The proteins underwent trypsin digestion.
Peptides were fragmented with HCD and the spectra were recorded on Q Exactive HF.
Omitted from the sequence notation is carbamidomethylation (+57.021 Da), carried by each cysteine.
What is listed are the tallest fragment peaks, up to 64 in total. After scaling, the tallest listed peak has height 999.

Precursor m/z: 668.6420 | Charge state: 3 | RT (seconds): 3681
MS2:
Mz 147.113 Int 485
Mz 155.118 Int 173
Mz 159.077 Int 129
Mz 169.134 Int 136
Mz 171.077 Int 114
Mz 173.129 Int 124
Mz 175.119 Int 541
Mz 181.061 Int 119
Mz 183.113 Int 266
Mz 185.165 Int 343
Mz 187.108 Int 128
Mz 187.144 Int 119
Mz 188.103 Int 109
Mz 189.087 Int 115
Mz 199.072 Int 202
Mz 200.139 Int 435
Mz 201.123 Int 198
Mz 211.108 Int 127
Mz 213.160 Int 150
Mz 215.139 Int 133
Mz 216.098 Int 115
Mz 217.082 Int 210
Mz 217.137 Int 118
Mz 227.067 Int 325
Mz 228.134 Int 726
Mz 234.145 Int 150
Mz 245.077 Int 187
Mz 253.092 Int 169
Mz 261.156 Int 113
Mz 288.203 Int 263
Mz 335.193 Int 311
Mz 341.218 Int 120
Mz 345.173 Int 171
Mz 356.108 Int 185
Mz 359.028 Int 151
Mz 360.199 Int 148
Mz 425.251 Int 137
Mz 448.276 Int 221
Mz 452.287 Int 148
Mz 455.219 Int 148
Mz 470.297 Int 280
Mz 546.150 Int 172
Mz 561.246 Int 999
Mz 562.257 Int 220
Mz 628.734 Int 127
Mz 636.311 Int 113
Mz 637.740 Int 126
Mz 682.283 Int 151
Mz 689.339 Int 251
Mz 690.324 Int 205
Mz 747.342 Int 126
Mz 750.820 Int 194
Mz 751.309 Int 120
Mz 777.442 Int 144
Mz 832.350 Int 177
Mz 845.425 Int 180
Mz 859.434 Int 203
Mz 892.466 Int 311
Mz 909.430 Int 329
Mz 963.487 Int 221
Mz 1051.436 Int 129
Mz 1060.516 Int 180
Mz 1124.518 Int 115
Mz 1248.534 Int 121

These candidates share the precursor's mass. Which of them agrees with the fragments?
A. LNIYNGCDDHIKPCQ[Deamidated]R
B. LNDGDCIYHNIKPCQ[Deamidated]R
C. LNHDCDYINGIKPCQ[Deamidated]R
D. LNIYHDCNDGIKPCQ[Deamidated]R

Candidate D.

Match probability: 0.98
Fragment matches: 175.119 (y1) | 200.139 (a2) | 211.108 (b2-NH3) | 228.134 (b2) | 341.218 (b3) | 345.173 (y5^2) | 561.246 (y4) | 682.283 (y11^2) | 689.339 (y5) | 750.820 (y12^2) | 832.350 (y13^2) | 1248.534 (y10)